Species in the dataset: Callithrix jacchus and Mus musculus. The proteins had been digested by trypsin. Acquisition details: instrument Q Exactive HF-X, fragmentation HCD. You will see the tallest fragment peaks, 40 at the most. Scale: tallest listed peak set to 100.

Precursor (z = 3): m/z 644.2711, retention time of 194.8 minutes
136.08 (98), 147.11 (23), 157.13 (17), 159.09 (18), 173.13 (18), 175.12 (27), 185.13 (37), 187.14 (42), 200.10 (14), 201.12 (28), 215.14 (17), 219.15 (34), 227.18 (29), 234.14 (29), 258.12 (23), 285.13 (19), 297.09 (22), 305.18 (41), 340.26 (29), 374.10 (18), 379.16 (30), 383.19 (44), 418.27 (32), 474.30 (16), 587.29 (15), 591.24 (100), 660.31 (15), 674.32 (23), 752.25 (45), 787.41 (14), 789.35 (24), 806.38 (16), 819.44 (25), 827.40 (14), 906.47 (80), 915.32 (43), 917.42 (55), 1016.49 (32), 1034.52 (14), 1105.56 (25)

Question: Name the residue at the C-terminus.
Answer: Lysine (K)

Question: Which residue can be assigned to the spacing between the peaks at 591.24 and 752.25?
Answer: They sit 161.01 apart, and that matches cysteine (C) with carboxymethylation (residue mass 161.01).

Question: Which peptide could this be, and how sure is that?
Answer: FVFHEEQVYC[Carboxymethyl]PDC[Carboxymethyl]AK (prob. 99%)

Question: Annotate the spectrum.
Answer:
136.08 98 immonium Y
147.11 23 y1
157.13 17 n/a
159.09 18 n/a
173.13 18 n/a
175.12 27 n/a
185.13 37 n/a
187.14 42 n/a
200.10 14 n/a
201.12 28 y2-NH3
215.14 17 n/a
219.15 34 a2
227.18 29 n/a
234.14 29 n/a
258.12 23 n/a
285.13 19 internal FH
297.09 22 n/a
305.18 41 n/a
340.26 29 n/a
374.10 18 internal C[Carboxymethyl]PD
379.16 30 y3
383.19 44 n/a
418.27 32 n/a
474.30 16 n/a
587.29 15 n/a
591.24 100 y5
660.31 15 b5
674.32 23 n/a
752.25 45 y6
787.41 14 n/a
789.35 24 b6
806.38 16 n/a
819.44 25 n/a
827.40 14 n/a
906.47 80 n/a
915.32 43 y7
917.42 55 b7
1016.49 32 b8
1034.52 14 n/a
1105.56 25 n/a

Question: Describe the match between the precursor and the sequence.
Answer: We calculate m/z 644.2711, so the error is +0.1 ppm.